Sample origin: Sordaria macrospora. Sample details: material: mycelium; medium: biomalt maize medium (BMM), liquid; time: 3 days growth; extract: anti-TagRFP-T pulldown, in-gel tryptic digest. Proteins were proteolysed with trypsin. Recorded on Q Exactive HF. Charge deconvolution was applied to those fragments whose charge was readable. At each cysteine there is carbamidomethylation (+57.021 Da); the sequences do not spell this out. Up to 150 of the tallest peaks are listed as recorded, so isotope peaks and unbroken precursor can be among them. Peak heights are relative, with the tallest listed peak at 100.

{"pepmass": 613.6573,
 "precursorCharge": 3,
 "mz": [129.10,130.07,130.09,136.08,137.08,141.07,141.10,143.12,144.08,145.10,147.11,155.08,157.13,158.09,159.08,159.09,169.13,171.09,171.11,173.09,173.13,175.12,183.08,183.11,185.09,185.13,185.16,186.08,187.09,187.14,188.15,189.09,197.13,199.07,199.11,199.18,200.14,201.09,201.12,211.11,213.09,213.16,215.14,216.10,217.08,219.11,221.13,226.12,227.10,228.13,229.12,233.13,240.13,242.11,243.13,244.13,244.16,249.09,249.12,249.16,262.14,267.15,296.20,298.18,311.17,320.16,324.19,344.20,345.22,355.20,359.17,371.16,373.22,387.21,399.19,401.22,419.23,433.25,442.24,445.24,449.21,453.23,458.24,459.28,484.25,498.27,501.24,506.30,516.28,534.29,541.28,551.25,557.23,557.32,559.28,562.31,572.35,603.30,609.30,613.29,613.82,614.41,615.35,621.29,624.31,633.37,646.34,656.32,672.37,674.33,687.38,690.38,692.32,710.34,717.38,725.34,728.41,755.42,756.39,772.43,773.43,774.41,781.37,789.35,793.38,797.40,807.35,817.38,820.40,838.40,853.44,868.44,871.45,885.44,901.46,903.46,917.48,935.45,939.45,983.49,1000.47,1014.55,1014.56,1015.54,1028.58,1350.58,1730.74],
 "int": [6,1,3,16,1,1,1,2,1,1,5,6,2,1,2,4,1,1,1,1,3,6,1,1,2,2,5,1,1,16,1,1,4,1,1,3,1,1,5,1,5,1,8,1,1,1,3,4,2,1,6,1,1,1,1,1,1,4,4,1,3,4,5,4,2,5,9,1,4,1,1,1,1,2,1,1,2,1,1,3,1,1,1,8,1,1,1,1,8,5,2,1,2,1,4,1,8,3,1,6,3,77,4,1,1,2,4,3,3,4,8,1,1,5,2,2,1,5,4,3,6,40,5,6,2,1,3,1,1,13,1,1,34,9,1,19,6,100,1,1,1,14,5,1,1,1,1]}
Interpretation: TLTFAVGTIPGATM[Oxidation]TVDK (confidence 99%)
Modified residues: oxidation on M14; Molecular formula: C81H135N19O27S; Mass error: +0.3 ppm; Matched intensity: 37%; Backbone bonds with an ion: 10 of 17; Protein: WSC domain-containing protein (SMACR_04850, A0A8S8ZXU5); Species: Sordaria macrospora; Neutral mass: 1837.950 Da
Peak identities:
129.10  y1-H2O
130.09  y1-NH3
147.11  y1
187.14  a2
188.15  a2 iso1
197.13  b2-H2O
215.14  b2
226.12  internal PGA
228.13  internal AVG
244.13  y2-H2O
262.14  y2
298.18  b3-H2O
320.16  internal TFA
419.23  internal TFAV
433.25  internal LTFA
445.24  b4-H2O
449.21  internal TM[Oxidation]TV
506.30  a5
516.28  b5-H2O
534.29  b5
609.30  y5
615.35  b6-H2O
646.34  y6-CH4SO
672.37  b7-H2O
690.38  b7
692.32  y6-H2O
710.34  y6
717.38  y7-CH4SO
781.37  y7
838.40  y8
871.45  y9-CH4SO
935.45  y9